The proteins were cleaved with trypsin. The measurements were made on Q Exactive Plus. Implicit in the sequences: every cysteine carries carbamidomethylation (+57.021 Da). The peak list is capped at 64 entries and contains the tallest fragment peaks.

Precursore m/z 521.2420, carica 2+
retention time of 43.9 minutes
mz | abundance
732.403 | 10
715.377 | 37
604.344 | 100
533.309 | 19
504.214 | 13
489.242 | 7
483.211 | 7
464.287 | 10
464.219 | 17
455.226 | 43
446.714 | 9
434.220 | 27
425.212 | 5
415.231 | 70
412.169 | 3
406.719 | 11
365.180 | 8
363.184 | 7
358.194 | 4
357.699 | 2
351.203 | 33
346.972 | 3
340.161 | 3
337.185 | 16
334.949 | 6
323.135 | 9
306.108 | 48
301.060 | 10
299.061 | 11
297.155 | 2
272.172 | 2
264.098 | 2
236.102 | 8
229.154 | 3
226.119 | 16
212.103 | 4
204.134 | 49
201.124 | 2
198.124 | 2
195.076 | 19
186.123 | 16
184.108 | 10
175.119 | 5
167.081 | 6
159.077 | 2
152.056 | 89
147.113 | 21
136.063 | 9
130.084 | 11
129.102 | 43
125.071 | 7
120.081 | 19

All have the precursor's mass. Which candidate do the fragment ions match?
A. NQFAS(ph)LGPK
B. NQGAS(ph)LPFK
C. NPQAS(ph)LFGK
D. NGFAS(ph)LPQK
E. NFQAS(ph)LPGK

Best fit: C
Looking at matched b and y ions, we get 2 for A, 2 for B, 7 for C, 2 for D and 3 for E.

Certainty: very high
Peak annotations:
imm. F: 120.081
y1-H2O+: 129.102
y1-NH3+: 130.084
y1+: 147.113
a2+: 184.108
y2-H2O+: 186.123
b2-NH3+: 195.076
PQ-CO internal: 198.124
y2+: 204.134
b2+: 212.103
PQ internal: 226.119
PQA internal: 297.155
b3-NH3+: 323.135
b3+: 340.161
y3+: 351.203
y8-H3PO4++: 415.231
y8++: 464.219
y4+: 464.287
y5-H3PO4+: 533.309
y6-H3PO4+: 604.344
y7-H3PO4+: 732.403